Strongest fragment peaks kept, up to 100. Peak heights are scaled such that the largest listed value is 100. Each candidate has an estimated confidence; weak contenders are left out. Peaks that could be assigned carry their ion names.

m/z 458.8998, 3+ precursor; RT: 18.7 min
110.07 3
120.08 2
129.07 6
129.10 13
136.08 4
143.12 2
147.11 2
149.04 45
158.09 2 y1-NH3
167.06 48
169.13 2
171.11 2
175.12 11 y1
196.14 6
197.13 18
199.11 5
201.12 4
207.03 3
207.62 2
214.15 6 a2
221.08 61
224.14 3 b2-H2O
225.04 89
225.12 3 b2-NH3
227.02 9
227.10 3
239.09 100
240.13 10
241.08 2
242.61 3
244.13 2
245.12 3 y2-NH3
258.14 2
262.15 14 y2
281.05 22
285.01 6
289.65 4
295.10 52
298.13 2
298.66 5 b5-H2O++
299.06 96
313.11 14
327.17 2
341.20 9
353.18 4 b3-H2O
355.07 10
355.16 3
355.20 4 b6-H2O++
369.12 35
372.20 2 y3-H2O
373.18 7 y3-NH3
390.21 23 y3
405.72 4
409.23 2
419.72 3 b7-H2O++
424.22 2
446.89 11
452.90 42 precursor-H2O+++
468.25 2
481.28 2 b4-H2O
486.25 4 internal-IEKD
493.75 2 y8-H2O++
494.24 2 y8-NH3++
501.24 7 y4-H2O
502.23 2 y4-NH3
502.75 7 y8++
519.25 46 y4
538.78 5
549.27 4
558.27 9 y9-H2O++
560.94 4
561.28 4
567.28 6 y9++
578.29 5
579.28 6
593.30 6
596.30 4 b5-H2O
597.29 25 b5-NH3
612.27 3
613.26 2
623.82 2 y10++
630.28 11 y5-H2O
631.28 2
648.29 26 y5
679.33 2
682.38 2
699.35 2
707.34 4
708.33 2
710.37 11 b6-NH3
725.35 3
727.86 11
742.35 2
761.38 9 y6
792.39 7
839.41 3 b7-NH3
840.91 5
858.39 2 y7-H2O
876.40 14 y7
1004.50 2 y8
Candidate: QIEKDLEEQSR
ID confidence: 99%
Alternative assignments: none
Calculated mass: 1373.6787 Da; Precursor error: -0.8 ppm; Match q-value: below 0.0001; Protein match: DCC-interacting protein 13-alpha (APPL1, Q9UKG1); Position in protein: 658-668; Species: Homo sapiens; Residues whose order the peaks leave open: none

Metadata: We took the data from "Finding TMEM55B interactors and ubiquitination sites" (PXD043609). Material from Homo sapiens was analysed. The study asks how the lysosomal protein TMEM55B coordinates cellular responses to oxidative stress. GFP-tagged TMEM55B (wild type or the PPXY-motif mutant P66A) was immunoprecipitated from U2OS cells treated with or without sodium arsenite, and the interactors and ubiquitination sites of TMEM55B were identified by mass spectrometry. Protease: trypsin. Spectra from Orbitrap Fusion Lumos, fragmentation method HCD.